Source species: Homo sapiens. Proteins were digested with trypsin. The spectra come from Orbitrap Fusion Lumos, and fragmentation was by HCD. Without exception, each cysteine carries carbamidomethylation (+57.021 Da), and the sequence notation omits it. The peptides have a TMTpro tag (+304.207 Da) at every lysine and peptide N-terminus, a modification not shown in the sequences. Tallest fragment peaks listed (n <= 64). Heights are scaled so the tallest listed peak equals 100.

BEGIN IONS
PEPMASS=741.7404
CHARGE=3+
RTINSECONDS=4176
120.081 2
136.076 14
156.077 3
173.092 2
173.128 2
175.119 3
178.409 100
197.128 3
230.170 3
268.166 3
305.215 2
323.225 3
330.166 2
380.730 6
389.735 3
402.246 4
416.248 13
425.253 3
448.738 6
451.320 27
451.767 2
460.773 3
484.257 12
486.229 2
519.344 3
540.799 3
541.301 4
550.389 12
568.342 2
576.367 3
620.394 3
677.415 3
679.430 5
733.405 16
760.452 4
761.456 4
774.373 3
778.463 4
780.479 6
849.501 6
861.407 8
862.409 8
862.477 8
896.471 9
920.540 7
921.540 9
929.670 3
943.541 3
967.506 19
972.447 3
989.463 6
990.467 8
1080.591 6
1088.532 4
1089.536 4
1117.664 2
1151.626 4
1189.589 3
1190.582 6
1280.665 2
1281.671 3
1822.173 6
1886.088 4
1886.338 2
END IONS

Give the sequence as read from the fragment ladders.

Precursor (3+) at m/z 741.7404: neutral mass 2222.199 Da.

We read the y series from the C-terminus, starting from water plus a proton (19.018):
y1 451.320: +432.302 = K(+304.21)
y2 550.389: +99.069 = V
y3 679.430: +129.041 = E
y4 780.479: +101.049 = T
y5 943.541: +163.062 = Y
Interval from the last y ion to the full peptide (MH+): 1279.67 = a gap, not read here

From a start of one proton (1.007), the b ions read from the N-terminal end:
b? 733.405: +732.398 = a gap, not read here
b? 896.471: +163.066 = Y
b? 967.506: +71.035 = A
b? 1080.591: +113.085 = L/I
b? 1151.626: +71.035 = A
b? 1280.665: +129.039 = E

The steps fix <732.398>YALAEYTEVK, where a mass stands for residues that they leave open. L stands for leucine or isoleucine, which have the same mass.

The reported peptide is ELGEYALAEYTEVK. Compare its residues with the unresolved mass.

(tmtpro)-ELGE weighs 732.398, for the gap of 732.398.
Calculated mass 2222.197 Da; observed 2222.199 Da.

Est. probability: 0.99
Assignments:
451.320 y1
967.506 b6
733.405 b4
136.076 imm Y
550.389 y2
896.471 b5
780.479 y4
1080.591 b7
679.430 y3
1151.626 b8
943.541 y5
1281.671 b9 isotope
519.344 a2
576.367 a3
1280.665 b9
305.215 cleaved tag
330.166 int TEV
Likely interfering peptide: TLTGTAALTVQSQEDNLR, charge 3, m/z 741.40; its peaks: y1 175.119, y3 402.246, b3 620.394, b4 677.415, y6 774.373, b5 778.463, b6 849.501, y7 861.407, b7 920.540, y8 989.463, y9 1088.532